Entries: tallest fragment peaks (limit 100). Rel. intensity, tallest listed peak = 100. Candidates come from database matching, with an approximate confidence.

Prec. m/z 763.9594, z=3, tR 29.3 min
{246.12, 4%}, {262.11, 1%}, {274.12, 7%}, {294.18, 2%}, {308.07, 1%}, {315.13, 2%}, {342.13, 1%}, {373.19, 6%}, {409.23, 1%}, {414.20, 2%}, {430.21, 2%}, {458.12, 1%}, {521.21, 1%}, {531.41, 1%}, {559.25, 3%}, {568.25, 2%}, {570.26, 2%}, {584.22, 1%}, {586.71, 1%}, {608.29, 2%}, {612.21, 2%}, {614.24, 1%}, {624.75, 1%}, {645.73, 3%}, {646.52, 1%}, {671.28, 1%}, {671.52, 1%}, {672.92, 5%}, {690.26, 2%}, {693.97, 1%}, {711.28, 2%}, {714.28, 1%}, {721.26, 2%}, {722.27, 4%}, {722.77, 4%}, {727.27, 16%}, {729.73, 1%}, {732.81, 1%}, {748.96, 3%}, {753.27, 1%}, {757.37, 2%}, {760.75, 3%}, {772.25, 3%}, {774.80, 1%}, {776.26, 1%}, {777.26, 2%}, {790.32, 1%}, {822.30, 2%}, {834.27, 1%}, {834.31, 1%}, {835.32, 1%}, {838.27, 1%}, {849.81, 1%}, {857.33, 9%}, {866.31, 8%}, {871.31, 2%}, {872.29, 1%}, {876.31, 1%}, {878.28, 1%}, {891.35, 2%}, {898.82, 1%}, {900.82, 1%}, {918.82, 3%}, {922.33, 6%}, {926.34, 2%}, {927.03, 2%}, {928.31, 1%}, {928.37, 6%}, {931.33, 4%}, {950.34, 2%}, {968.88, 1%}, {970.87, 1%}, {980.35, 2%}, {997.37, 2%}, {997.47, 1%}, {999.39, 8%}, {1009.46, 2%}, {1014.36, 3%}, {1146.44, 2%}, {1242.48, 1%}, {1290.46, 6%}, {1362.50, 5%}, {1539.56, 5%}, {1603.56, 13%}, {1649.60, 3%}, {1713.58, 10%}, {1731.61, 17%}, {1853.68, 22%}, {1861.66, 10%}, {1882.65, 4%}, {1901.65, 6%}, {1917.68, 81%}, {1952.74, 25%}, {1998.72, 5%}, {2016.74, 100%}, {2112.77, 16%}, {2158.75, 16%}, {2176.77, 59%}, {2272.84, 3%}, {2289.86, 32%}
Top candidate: LC[Carbamidomethyl]VGEQC[Carbamidomethyl]HC[Carbamidomethyl]M[Oxidation]AAEC[Carbamidomethyl]C[Carbamidomethyl]NFK
Certainty: almost certain
Modified residues: carbamidomethylation on C2, carbamidomethylation on C7, carbamidomethylation on C9, oxidation on M10, carbamidomethylation on C14 and carbamidomethylation on C15 | Molecular formula: C89H140N28O31S6 | Calculated mass: 2288.8564 Da | Error: +0.0 ppm | Explained intensity: 78% | Bonds covered: 14 of 17 | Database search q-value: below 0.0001
Peak assignments: a2 246.12 | b2 274.12 | y2 294.18 | internal C[Carbamidomethyl]M[Oxidation] 308.07 | internal GEQ 315.13 | b3 373.19 | internal VGEQ 414.20 | b4 430.21 | internal C[Carbamidomethyl]HC[Carbamidomethyl] 458.12 | b5 559.25 | y4 568.25 | y16 3+ 672.92 | y11-CH4SO 2+ 690.26 | y11 2+ 722.27 | y11 2+ iso1 722.77 | y13-CH4SO 2+ 834.31 | y6 857.33 | y13 2+ 866.31 | y14-NH3 2+ 922.33 | y7 928.37 | y15-H2O 2+ 950.34 | y8 999.39 | y9 1146.44 | b11 1362.50 | y12-CH4SO 1539.56 | y12 1603.56 | y13-H2O 1713.58 | y13 1731.61 | y15-CH4SO 1853.68 | b15 1882.65 | y15 1917.68 | y16-CH4SO 1952.74 | y16-H2O 1998.72 | y16 2016.74 | y17-CH4SO 2112.77 | y17-H2O 2158.75 | y17 2176.77 | parent 2289.86

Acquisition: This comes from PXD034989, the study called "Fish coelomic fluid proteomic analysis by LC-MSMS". The digesting enzyme was trypsin. Data were collected on timsTOF Pro.